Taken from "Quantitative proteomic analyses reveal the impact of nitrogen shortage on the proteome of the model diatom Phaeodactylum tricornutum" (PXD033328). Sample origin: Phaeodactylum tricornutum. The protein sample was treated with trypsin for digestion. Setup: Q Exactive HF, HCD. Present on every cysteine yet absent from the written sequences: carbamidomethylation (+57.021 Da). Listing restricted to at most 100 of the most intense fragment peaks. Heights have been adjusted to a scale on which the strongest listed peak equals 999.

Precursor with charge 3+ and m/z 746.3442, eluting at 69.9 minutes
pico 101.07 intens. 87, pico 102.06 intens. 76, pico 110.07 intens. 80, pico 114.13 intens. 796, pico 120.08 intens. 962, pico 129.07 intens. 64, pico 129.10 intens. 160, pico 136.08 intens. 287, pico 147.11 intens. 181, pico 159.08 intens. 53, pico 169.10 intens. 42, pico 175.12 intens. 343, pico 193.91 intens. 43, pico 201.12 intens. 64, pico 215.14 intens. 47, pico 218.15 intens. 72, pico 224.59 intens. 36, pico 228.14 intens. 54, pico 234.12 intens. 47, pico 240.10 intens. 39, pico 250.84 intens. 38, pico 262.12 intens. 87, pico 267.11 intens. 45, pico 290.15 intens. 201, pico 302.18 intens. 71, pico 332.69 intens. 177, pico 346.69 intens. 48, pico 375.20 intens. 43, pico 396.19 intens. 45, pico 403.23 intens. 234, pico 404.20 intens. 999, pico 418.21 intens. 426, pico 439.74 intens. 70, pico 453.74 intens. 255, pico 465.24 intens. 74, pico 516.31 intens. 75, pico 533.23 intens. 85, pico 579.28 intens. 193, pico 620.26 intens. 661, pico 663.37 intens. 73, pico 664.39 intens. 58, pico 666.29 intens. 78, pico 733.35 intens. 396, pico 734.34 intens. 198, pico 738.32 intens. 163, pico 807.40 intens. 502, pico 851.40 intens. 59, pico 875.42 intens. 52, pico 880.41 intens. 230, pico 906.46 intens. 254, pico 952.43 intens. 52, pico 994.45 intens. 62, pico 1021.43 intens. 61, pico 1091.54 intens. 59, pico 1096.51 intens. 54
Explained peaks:
| m/z | ion |
|---|---|
| 101.07 | imm(Q) |
| 102.06 | imm(E) |
| 110.07 | imm(H) |
| 120.08 | imm(F) |
| 159.08 | b2 |
| 175.12 | y1 |
| 290.15 | y2 |
| 375.20 | internal-NFL |
| 418.21 | y3 |
| 533.23 | y4 |
| 620.26 | y5 |
| 733.35 | y6 |
| 738.32 | b7 |
| 851.40 | b8 |
| 880.41 | y7 |
| 994.45 | y8 |
| 1096.51 | b11 |
Call: ASQAEHNLTSGFNFLSDQDR
Confidence: very high
Alternatives: nothing close
Mods: none | Chemical formula: C94H141N29O35 | Intensity explained: 41% | Source protein: NADH dehydrogenase [ubiquinone] flavoprotein 1, mitochondrial (PHATR_43944, B5Y4V1) | Protein's organism: Phaeodactylum tricornutum | Observed mass: 2236.011 Da | Specificity: one end was not made by the enzyme | Stretches of unproven order: A1-S2, Q3-N7, T9-G11